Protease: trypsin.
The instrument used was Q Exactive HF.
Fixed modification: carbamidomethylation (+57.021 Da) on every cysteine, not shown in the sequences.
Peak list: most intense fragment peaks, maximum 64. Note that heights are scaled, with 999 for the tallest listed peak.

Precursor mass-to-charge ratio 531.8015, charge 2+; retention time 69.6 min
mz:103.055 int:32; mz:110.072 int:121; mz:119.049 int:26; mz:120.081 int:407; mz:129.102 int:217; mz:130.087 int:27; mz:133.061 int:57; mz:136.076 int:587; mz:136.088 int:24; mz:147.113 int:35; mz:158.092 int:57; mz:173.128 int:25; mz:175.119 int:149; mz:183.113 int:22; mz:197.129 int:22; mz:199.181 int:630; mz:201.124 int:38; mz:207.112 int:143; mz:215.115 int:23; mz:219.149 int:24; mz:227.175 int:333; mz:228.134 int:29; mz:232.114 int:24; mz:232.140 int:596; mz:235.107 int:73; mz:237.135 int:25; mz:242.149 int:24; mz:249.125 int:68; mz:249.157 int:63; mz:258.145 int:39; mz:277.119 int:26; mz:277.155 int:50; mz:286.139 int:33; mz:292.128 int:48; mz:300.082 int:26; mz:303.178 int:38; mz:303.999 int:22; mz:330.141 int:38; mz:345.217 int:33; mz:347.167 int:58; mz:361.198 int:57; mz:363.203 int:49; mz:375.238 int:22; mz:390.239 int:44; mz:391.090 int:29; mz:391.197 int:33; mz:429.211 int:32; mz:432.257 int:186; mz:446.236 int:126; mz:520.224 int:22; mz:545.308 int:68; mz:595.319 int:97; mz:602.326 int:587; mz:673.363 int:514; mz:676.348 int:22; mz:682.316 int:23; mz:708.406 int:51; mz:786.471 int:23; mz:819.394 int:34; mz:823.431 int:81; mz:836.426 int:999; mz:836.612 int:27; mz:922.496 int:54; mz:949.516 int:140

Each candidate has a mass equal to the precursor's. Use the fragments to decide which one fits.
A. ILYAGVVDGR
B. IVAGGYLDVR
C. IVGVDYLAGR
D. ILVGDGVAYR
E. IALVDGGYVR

A, peptide ILYAGVVDGR. Counting the matched b and y ions gives 11 for A, 2 for B, 4 for C, 4 for D and 2 for E.

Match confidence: very high, 99%
Explained peaks:
imm. Y 136.08
y(1)-NH3+ 158.09
y(1)+ 175.12
a(2)+ 199.18
int(YA-CO) 207.11
y(2)-NH3+ 215.12
b(2)+ 227.18
int(AGV) 228.13
y(2)+ 232.14
int(YA) 235.11
int(LY) 277.16
int(YAG) 292.13
y(3)-NH3+ 330.14
y(3)+ 347.17
b(3)+ 390.24
int(YAGV) 391.20
y(4)-NH3+ 429.21
y(4)+ 446.24
y(5)+ 545.31
y(6)+ 602.33
y(7)+ 673.36
y(8)-NH3+ 819.39
y(8)+ 836.43
y(9)+ 949.52